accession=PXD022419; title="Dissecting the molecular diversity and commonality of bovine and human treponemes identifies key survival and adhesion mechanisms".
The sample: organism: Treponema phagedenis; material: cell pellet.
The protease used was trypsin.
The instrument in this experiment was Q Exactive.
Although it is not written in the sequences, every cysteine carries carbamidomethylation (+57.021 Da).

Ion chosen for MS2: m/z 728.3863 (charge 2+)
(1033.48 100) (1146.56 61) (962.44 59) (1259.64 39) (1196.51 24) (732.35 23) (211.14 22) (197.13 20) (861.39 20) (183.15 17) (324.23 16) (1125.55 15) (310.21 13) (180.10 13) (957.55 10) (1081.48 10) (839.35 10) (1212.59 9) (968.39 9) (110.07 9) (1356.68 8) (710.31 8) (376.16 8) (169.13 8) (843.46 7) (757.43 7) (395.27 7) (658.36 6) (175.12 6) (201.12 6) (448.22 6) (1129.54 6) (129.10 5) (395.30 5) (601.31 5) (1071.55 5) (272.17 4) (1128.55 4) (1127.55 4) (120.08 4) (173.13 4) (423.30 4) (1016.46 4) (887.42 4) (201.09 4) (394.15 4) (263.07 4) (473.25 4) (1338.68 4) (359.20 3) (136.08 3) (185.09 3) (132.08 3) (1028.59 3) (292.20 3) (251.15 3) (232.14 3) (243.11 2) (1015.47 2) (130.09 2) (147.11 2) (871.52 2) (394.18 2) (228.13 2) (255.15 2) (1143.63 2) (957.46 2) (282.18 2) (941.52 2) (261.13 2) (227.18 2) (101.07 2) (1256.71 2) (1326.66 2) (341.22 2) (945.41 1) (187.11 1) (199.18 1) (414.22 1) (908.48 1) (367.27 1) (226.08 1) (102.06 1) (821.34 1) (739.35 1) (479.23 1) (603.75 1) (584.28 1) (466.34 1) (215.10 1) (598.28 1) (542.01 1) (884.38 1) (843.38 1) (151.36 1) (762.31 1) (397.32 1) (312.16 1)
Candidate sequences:
* VPLLATEMQNSPR | 99%
Modified residues: none
Backbone bonds with an ion: 11 of 12
Residues the ladder does not order: V1-P2
Matched peaks:
m/z 101.07: imm Q
m/z 102.06: imm E
m/z 169.13: a2
m/z 175.12: y1
m/z 183.15: internal PL-CO
m/z 185.09: internal SP
m/z 197.13: b2
m/z 199.18: internal LL-CO
m/z 211.14: internal PL
m/z 227.18: internal LL
m/z 243.11: internal QN
m/z 255.15: y2-NH3
m/z 272.17: y2
m/z 292.20: b3-H2O
m/z 310.21: b3
m/z 324.23: internal PLL
m/z 359.20: y3
m/z 395.27: internal PLLA
m/z 395.30: a4
m/z 423.30: b4
m/z 473.25: y4
m/z 584.28: y5-NH3
m/z 601.31: y5
m/z 732.35: y6
m/z 843.38: y7-H2O
m/z 861.39: y7
m/z 945.41: y8-NH3
m/z 962.44: y8
m/z 1015.47: y9-H2O
m/z 1016.46: y9-NH3
m/z 1033.48: y9
m/z 1128.55: y10-H2O
m/z 1146.56: y10
m/z 1259.64: y11
m/z 1338.68: y12-H2O